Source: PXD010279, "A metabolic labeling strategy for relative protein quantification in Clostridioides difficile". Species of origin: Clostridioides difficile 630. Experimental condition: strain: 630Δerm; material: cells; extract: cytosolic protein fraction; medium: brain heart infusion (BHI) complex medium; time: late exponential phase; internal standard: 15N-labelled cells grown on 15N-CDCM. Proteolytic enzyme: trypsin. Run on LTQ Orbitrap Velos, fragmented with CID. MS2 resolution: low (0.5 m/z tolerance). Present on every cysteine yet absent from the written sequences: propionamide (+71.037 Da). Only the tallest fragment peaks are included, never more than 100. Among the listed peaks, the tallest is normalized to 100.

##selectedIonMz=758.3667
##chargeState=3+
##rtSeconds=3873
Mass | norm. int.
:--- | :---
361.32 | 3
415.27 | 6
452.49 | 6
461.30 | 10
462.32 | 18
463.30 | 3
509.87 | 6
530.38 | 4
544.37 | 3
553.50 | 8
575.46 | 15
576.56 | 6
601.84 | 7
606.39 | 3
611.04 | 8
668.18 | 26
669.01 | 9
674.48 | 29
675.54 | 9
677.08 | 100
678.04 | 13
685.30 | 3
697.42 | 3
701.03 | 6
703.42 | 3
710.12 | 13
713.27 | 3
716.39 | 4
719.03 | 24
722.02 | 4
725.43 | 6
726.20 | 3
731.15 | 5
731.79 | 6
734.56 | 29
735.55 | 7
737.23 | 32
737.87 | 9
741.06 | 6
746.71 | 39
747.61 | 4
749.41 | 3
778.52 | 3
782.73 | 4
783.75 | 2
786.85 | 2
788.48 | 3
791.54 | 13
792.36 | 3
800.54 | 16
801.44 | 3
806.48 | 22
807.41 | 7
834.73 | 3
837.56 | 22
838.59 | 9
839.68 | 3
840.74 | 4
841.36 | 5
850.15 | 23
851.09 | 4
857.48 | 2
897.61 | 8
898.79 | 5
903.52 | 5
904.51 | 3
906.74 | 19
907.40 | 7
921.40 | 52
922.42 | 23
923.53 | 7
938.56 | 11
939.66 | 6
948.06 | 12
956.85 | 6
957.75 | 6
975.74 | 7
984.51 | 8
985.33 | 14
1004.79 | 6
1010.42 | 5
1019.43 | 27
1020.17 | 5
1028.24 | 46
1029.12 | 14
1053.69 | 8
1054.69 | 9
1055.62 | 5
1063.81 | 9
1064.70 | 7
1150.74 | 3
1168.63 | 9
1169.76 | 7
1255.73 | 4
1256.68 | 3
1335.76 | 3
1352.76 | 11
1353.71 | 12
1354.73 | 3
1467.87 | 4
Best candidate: M[Oxidation]ASGDKTVDPSDDTYVLTLTK
Confidence: firm, 99%
Alternative assignments: none found
Molecular formula: C96H157N23O38S
Error: +0.1 ppm
Cleavages seen: 14 of 20
Protein match: Hemagglutinin/adhesin cwpV (cwpV, Q188W0)
Organism: Clostridioides difficile
What each peak is: 361.32: y3, 461.30: b9++, 462.32: y4, 463.30: y4 isotope, 509.87: b10++, 553.50: b11++, 575.46: y5, 576.56: y5 isotope, 606.39: b6, 611.04: b12++, 668.18: b13++ or y12-H2O++, 674.48: y6, 675.54: y6 isotope, 677.08: y12++, 719.03: b14++, 734.56: y13++, 788.48: b8-H2O, 791.54: b15-H2O++, 800.54: b15++, 806.48: b8, 807.41: b8 isotope, 837.56: y7, 838.59: y7 isotope, 850.15: b16++, 897.61: b17-H2O++, 903.52: b9-H2O, 904.51: b9-H2O isotope, 906.74: b17++, 921.40: b9, 922.42: b9 isotope, 938.56: y8, 939.66: y8 isotope, 948.06: b18-H2O++, 984.51: y18++, 1028.24: y19++, 1053.69: y9, 1054.69: y20-H2O++, 1063.81: y20++ or b20++, 1168.63: y10, 1169.76: y10 isotope, 1255.73: y11, 1256.68: y11 isotope, 1352.76: y12, 1467.87: y13